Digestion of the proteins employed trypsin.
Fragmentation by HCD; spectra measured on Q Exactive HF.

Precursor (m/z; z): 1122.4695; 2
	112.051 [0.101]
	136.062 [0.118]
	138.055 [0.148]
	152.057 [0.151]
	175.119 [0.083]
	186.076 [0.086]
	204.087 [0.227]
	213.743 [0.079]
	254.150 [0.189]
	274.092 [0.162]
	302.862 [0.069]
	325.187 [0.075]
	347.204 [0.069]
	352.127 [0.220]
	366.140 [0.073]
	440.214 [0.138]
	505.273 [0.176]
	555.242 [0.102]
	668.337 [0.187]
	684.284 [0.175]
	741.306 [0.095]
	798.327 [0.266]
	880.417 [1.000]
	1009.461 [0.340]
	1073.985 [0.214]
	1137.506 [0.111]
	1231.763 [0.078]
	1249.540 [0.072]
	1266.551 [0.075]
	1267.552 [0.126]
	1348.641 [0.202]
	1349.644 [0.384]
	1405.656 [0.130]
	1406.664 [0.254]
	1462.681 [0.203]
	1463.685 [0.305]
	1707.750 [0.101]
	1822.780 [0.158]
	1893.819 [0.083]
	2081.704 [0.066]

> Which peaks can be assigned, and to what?
175.12 y1+
347.20 y3+
505.27 y5+
668.34 y6+
880.42 y8+
1009.46 y9+
1348.64 y12+
1405.66 y13+
1462.68 y14+
352.13 b3+
254.15 b3-H3PO4+
325.19 b4-H3PO4+
440.21 b5-H3PO4+
555.24 b6-H3PO4+
684.28 b7-H3PO4+
741.31 b8-H3PO4+
798.33 b9-H3PO4+
1137.51 b12-H3PO4+
1266.55 b13-H3PO4+
1463.69 y14+ M+1

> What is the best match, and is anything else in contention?
S(+79.97)LAADDEGGPELEPDYGTATR
Match probability: 99%
Also possible: none close